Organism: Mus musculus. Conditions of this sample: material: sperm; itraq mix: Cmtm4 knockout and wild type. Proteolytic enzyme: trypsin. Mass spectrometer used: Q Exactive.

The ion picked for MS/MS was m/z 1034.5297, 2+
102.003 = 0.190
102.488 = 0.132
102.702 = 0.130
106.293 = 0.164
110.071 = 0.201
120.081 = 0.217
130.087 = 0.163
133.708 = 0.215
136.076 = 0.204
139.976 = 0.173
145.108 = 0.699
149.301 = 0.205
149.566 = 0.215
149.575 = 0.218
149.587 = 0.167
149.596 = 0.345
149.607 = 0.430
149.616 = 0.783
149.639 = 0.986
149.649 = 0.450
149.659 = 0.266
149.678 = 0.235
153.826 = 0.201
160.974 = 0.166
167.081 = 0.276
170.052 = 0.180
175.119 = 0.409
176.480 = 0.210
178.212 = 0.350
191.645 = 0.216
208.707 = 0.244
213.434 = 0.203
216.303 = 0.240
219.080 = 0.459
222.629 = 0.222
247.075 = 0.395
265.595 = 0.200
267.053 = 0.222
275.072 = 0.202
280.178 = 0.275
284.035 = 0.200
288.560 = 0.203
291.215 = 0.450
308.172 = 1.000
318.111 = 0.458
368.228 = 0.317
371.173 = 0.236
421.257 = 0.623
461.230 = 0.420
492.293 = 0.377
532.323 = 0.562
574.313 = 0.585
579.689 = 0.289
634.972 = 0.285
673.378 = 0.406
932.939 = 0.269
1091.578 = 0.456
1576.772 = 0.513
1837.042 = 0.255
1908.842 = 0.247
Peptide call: [iTRAQ4plex]-YIAPC[Carbamidomethyl]LDSELTEFPLR, very likely, 90%
PTMs: an iTRAQ 4-plex tag on the N-terminus and carbamidomethylation on C5 | Formula: C91[13C]3H146N21[15N]O28S | Share of listed intensity explained: 30% | Cleavages seen: 6 of 15 | Organism: Mus musculus | Residues whose order the peaks leave open: P4-D7, S8-E12, F13-L15
Interpreted peaks: 120.081 (Imm-F); 136.076 (Imm-Y); 145.108 (tag ion); 175.119 (y1); 280.178 (a1); 308.172 (b1); 368.228 (y3-NH3); 371.173 (int PC[Carbamidomethyl]L); 421.257 (b2); 492.293 (b3); 532.323 (y4); 1091.578 (y9); 1576.772 (y13)